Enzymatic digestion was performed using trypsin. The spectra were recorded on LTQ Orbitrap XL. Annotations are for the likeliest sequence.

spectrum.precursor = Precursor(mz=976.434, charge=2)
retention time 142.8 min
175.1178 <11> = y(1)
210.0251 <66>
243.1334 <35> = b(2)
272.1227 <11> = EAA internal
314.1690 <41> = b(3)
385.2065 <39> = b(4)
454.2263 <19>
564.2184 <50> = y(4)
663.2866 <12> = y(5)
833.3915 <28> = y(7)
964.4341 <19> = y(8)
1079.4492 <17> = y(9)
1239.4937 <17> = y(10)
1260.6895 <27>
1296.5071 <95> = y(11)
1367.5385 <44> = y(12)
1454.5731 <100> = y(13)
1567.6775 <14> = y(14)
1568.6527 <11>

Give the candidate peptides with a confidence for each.
IEAALSAGC(+57.02)DMGLVC(+57.02)NDR
Confidence: high
Alternative assignments: none close

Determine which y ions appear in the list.
y1, y4, y5, y7, y8, y9, y10, y11, y12, y13 and y14.

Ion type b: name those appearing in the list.
b2, b3 and b4.